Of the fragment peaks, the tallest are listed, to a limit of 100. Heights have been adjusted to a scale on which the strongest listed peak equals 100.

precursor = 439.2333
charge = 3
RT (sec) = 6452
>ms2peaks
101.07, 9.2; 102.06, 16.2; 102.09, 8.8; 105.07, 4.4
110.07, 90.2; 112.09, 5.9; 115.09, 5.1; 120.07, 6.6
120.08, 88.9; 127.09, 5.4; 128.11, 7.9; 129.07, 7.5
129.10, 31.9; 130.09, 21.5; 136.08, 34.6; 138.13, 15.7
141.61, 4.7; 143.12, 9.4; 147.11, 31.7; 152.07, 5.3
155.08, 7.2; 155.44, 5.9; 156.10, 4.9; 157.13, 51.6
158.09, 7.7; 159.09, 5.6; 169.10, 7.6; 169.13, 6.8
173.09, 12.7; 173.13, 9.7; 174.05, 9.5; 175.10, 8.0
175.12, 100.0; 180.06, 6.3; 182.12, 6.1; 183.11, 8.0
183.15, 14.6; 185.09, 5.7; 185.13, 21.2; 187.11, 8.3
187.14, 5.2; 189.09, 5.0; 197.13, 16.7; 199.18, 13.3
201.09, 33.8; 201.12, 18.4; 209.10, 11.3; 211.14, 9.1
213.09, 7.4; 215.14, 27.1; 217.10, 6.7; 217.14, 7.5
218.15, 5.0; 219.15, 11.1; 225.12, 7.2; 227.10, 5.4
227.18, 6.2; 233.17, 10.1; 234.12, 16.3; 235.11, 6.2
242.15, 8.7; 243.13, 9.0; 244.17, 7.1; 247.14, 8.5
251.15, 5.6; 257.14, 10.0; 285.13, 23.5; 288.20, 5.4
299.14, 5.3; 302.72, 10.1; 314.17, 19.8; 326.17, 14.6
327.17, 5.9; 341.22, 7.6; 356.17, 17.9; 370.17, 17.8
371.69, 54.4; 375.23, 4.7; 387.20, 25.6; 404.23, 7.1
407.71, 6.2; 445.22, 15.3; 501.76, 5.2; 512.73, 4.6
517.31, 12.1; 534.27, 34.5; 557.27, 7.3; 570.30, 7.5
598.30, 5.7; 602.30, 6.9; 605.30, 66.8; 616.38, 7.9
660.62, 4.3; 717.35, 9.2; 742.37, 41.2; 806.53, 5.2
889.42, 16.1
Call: LAEIFHAFPDR
Confidence: almost certain, 99%
Error: +4.6 ppm
Share of listed intensity explained: 57%
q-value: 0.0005
Protein match: DRIM domain-containing protein (utp-20, Q19545)
Position in protein: 1140-1150
Species: Caenorhabditis elegans
Residues whose order the peaks leave open: L1-A2, P9-D10
Peak labels:
- y1, 175.12
- y3, 387.20
- y4, 534.27
- y5, 605.30
- y6, 742.37
- y6 2+, 371.69
- y7, 889.42
- y7 2+, 445.22
- y8 2+, 501.76
- b2, 185.13
- b3, 314.17
- y1-NH3, 158.09
- y3-NH3, 370.17
- a2, 157.13
- internal AE-CO, 173.09
- internal PD-CO, 185.09
- internal AE, 201.09
- internal HA, 209.10
- internal PD, 213.09
- internal EI-CO, 215.14
- internal EI-H2O, 225.12
- internal EI, 243.13
- internal FH-CO, 257.14
- internal FH, 285.13
- internal FHA, 356.17
- immonium E, 102.06
- immonium H, 110.07
- immonium R-NH3, 112.09
- immonium F, 120.08

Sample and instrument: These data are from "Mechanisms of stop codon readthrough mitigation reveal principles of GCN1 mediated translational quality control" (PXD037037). Species in the dataset: Caenorhabditis elegans and Homo sapiens. The protease used was trypsin. The fragmentation method was HCD, and the measurements were made on Q Exactive HF.